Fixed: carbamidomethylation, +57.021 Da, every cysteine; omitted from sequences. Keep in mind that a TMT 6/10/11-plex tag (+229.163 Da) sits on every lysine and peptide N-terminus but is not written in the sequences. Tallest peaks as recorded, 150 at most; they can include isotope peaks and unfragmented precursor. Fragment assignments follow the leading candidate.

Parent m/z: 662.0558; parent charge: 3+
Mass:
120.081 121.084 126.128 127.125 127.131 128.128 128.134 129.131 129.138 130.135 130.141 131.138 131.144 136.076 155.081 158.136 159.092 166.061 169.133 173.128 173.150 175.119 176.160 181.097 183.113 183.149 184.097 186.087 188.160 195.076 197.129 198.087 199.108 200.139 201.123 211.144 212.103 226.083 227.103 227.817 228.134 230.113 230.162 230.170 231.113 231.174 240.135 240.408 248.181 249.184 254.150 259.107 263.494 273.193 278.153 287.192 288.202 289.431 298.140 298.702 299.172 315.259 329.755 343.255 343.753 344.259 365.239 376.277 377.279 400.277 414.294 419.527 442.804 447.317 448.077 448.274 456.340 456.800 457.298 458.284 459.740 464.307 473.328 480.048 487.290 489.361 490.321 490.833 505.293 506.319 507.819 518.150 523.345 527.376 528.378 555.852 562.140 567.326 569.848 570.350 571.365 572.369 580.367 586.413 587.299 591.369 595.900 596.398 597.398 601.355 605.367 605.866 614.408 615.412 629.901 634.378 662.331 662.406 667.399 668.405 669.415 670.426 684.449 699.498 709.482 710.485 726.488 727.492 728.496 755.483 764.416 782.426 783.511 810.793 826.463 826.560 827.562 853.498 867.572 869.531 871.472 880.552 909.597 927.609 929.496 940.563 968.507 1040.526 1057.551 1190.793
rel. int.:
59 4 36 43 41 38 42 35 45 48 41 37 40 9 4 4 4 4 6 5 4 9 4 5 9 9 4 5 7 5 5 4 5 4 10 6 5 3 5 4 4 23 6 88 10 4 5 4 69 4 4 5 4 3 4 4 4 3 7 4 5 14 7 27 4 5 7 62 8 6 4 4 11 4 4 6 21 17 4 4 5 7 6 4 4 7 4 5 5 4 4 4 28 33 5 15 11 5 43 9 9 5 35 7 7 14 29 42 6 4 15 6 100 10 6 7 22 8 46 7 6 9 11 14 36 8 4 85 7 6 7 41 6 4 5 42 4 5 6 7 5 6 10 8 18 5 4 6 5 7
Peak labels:
mz,ion
376.277,y1+
523.345,y2+
580.367,y3+
667.399,y4+
782.426,y5+
929.496,y6+
1057.551,y7+
343.255,b1+
456.340,b2+
527.376,b3+
614.408,b4+
727.492,b5+
826.560,b6+
927.609,b7+
506.319,y2-NH3+
764.416,y5-H2O+
1040.526,y7-NH3+
596.398,b4-H2O+
709.482,b5-H2O+
909.597,b7-H2O+
315.259,a1+
586.413,a4+
699.498,a5+
173.128,SL-CO internal
183.113,SL-H2O internal
201.123,SL internal
212.103,TQ-H2O internal
230.113,TQ internal
120.081,F immonium
230.170,cleaved tag
126.128,reporter ion
127.125,reporter ion
127.131,reporter ion
128.128,reporter ion
128.134,reporter ion
129.131,reporter ion
129.138,reporter ion
130.135,reporter ion
130.141,reporter ion
131.138,reporter ion
131.144,reporter ion
121.084,F immonium isotope
231.174,cleaved tag isotope
344.259,b1+ isotope
377.279,y1+ isotope
528.378,b3+ isotope
597.398,b4-H2O+ isotope
615.412,b4+ isotope
668.405,y4+ isotope
710.485,b5-H2O+ isotope
728.496,b5+ isotope
827.562,b6+ isotope
Assignment: ILASLVTQFDSGFK
Conf.: firm
Mods: only the fixed ones
Error: +0.5 ppm
Backbone bonds with an ion: 13 of 13
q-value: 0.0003
Species: Rattus norvegicus
Observed mass: 1983.146 Da

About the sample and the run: This one is from Rattus norvegicus. Conditions of this sample: material: whole brain. The proteins had been digested by trypsin. Which instrument and fragmentation? Orbitrap Fusion and HCD.